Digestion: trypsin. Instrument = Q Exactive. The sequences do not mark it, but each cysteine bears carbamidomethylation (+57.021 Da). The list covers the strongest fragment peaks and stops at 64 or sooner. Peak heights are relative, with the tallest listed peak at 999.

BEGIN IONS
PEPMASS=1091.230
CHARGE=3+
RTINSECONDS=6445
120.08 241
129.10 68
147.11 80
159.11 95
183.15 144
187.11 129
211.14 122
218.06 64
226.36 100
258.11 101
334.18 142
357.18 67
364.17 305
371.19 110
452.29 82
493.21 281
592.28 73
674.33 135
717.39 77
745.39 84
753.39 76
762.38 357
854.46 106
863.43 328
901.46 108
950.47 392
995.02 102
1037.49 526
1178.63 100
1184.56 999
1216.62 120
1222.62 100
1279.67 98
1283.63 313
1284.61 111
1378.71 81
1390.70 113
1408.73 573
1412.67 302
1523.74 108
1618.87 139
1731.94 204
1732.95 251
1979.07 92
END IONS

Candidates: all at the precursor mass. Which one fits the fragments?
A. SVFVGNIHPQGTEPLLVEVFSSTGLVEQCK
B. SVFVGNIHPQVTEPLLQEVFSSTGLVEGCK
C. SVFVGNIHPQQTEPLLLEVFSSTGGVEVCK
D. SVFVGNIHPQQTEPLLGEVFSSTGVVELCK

B fits best.

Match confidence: very high
Labelled peaks:
F immonium 120.08
y1-H2O 129.10
y1 147.11
a2 159.11
int PL-CO 183.15
b2 187.11
int PL 211.14
int GC 218.06
int QE 258.11
b3 334.18
int QEV 357.18
y3 364.17
int LQE 371.19
int PLLQ 452.29
y4 493.21
y5 592.28
b7 717.39
b14²⁺ 753.39
y7 762.38
b8 854.46
y8 863.43
y9 950.47
b18²⁺ 995.02
y10 1037.49
b11 1178.63
y11 1184.56
b12 1279.67
y12 1283.63
b13-H2O 1390.70
b13 1408.73
y13 1412.67
b15 1618.87
b16 1731.94
b16+i 1732.95